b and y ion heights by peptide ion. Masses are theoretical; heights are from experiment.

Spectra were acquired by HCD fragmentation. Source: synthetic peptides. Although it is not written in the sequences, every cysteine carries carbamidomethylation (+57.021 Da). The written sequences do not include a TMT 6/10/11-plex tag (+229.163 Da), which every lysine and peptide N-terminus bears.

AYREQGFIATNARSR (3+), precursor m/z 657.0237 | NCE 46
[175.119:999] [y(1)]
[301.207:400] [b(1)]
[541.285:390] [b(7)²⁺]
[633.346:320] [b(9)²⁺]
[464.271:310] [b(2)]
[262.151:270] [y(2)]
[597.827:260] [b(8)²⁺]
[704.380:260] [y(6)]
[310.690:190] [b(3)²⁺]
[749.414:180] [b(4)]
[467.751:140] [b(6)²⁺]
[675.350:140] [y(12)²⁺]
[439.240:120] [b(5)²⁺]
[683.869:110] [b(10)²⁺]
[740.891:110] [b(11)²⁺]
[776.409:100] [b(12)²⁺]
[897.976:100] [b(14)²⁺]
[1081.563:90] [b(7)]
[877.473:70] [b(5)]
[352.694:60] [y(6)²⁺]

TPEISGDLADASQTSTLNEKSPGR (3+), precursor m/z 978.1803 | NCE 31
[1302.674:999] [b(21)²⁺]
[331.218:973] [b(1)]
[1301.661:779] [y(23)²⁺]
[852.958:661] [y(14)²⁺]
[929.478:428] [b(7)]
[1228.626:363] [b(10)]
[1002.532:337] [y(17)²⁺]
[557.313:246] [b(3)]
[387.245:208] [y(5)²⁺]
[670.397:195] [b(4)]
[1132.072:182] [y(20)²⁺]
[329.193:169] [y(3)]
[1188.614:156] [y(21)²⁺]
[416.225:130] [y(4)]
[1317.732:130] [y(10)]
[1016.569:117] [y(7)]
[1418.780:117] [y(11)]
[757.429:91] [b(5)]
[817.439:91] [y(13)²⁺]
[910.471:91] [y(15)²⁺]
[945.990:91] [y(16)²⁺]
[1042.562:91] [b(8)]
[1113.599:91] [b(9)]
[1299.663:91] [b(11)]
[709.894:78] [y(11)²⁺]
[1129.653:78] [y(8)]
[1379.711:78] [b(23)²⁺]
[175.119:65] [y(1)]
[773.483:65] [y(5)]
[1088.556:65] [y(19)²⁺]
[1259.158:65] [b(20)²⁺]
[659.370:52] [y(10)²⁺]
[773.923:52] [y(12)²⁺]
[902.526:52] [y(6)]
[1386.695:52] [b(12)]
[451.766:39] [y(6)²⁺]
[508.788:39] [y(7)²⁺]
[565.330:39] [y(8)²⁺]
[615.854:39] [y(9)²⁺]
[1546.839:39] [y(12)]
[1633.871:39] [y(13)]
[1704.908:39] [y(14)]
[814.451:26] [b(6)]
[1060.045:26] [y(18)²⁺]
[1253.135:26] [y(22)²⁺]
[1514.754:26] [b(13)]
[1819.935:13] [y(15)]

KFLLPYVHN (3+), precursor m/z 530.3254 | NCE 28
[660.428:999] [b(7)²⁺]
[610.894:559] [b(6)²⁺]
[270.120:260] [y(2)]
[480.836:230] [b(4)²⁺]
[424.294:60] [b(3)²⁺]
[133.061:30] [y(1)]
[294.218:30] [b(1)²⁺]
[529.362:30] [b(5)²⁺]
[728.958:30] [b(8)²⁺]
[367.752:20] [b(2)²⁺]
[369.188:20] [y(3)]
[629.304:20] [y(5)]
[960.665:20] [b(4)]
[742.388:10] [y(6)]
[1220.781:10] [b(6)]

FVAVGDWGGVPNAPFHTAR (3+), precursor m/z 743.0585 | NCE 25
[1010.517:999] [y(9)]
[505.762:929] [y(9)²⁺]
[1118.583:390] [b(9)]
[818.461:320] [b(6)]
[1217.652:320] [b(10)]
[728.384:210] [y(6)]
[646.413:100] [b(4)]
[547.344:70] [b(3)]
[1004.540:70] [b(7)]
[705.357:60] [y(13)²⁺]
[799.421:60] [y(7)]
[913.464:50] [y(8)]
[1061.562:50] [b(8)]
[364.696:40] [y(6)²⁺]
[555.296:40] [y(10)²⁺]
[347.204:30] [y(3)]
[400.214:30] [y(7)²⁺]
[476.307:30] [b(2)]
[612.318:30] [y(12)²⁺]
[703.434:30] [b(5)]
[1166.607:30] [y(11)]
[1223.628:30] [y(12)]
[175.119:20] [y(1)]
[246.156:20] [y(2)]
[484.263:20] [y(4)]
[583.807:20] [y(11)²⁺]
[457.236:10] [y(8)²⁺]
[631.331:10] [y(5)]
[940.986:10] [b(16)²⁺]
[991.510:10] [b(17)²⁺]
[1027.028:10] [b(18)²⁺]
[1109.585:10] [y(10)]

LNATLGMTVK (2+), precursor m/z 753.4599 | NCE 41
[376.276:999] [y(1)]
[457.297:819] [b(2)]
[343.254:749] [b(1)]
[629.382:699] [b(4)]
[528.334:579] [b(3)]
[799.488:529] [b(6)]
[764.454:410] [y(5)]
[576.392:360] [y(3)]
[475.344:340] [y(2)]
[742.466:270] [b(5)]
[930.528:210] [b(7)]
[877.538:190] [y(6)]
[707.432:160] [y(4)]
[1031.576:140] [b(8)]
[978.586:100] [y(7)]
[1163.666:90] [y(9)]
[1049.623:70] [y(8)]
[1130.644:40] [b(9)]

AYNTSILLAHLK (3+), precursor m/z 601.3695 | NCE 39
[489.360:999] [y(2)]
[376.276:829] [y(1)]
[766.393:589] [b(5)]
[879.477:579] [b(6)]
[626.419:569] [y(3)]
[313.713:490] [y(3)²⁺]
[697.456:450] [y(4)]
[992.561:370] [b(7)]
[810.540:210] [y(5)]
[679.361:170] [b(4)]
[349.232:130] [y(4)²⁺]
[1105.646:120] [b(8)]
[578.314:110] [b(3)]
[1176.683:110] [b(9)]
[464.271:90] [b(2)]
[923.624:80] [y(6)]
[301.207:70] [b(1)]
[405.774:60] [y(5)²⁺]
[462.316:50] [y(6)²⁺]
[657.374:30] [b(10)²⁺]